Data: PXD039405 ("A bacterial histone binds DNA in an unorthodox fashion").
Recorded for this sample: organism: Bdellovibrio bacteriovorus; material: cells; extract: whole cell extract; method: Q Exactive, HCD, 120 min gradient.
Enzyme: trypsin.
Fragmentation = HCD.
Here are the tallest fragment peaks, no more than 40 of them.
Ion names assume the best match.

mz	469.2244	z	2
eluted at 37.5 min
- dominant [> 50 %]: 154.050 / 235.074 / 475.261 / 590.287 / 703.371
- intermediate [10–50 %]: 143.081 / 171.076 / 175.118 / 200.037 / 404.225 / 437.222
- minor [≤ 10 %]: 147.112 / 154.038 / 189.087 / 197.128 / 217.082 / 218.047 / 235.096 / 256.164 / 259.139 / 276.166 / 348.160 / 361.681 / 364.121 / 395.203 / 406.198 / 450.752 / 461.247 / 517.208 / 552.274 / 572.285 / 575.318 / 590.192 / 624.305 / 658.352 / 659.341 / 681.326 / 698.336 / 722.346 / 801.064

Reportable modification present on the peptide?
Yes. The peptide carries the following: oxidation on M2.

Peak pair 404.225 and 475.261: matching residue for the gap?
Observed 71.036, residue mass 71.037, matched to alanine (A).

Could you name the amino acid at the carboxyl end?
Arginine (R).

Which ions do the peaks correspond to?
175.118 = y1, 276.166 = y2, 404.225 = y4, 475.261 = y5, 590.287 = y6, 703.371 = y7, 235.074 = b2, 348.160 = b3, 259.139 = y2-NH3, 171.076 = b2-CH4SO, 437.222 = precursor-CH4SO^2

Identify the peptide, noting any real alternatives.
{"SM(+15.99)IDAGATR": "almost certain"}

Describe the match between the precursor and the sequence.
The m/z should be 469.2240 in theory, so the error is +0.8 ppm.